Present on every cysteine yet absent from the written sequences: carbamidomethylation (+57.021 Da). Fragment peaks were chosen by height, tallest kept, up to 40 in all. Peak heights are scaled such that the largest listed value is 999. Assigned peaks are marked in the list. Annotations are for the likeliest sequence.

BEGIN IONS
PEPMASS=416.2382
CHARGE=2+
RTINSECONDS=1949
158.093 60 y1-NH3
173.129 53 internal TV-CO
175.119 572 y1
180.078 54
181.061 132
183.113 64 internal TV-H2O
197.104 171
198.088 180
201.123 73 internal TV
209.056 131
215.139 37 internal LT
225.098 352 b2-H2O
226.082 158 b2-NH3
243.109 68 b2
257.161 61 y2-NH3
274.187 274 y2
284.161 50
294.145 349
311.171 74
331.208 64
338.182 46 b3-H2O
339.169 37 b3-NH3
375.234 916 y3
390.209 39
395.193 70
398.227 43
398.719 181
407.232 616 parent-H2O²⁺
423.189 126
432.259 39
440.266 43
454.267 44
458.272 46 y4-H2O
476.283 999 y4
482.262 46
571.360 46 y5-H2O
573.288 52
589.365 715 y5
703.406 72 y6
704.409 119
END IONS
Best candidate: QNLTTVR (confidence 99%)
Formula: C34H62N12O12
Monoisotopic mass: 830.4610 Da
Bonds covered: 6 of 6
Protein match: Protein translocase subunit SecD (secD, Q9HXI1)
Observed mass: 830.462 Da
Order not fixed by the main ion series: none

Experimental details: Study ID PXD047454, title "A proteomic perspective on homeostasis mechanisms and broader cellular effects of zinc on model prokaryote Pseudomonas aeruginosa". Sample organism: Pseudomonas aeruginosa PAO1. Experimental condition: material: cells; medium: M9 minimal medium; time: 16 h (mid-log phase). Digestion was done with trypsin. The peptides were measured on Q Exactive.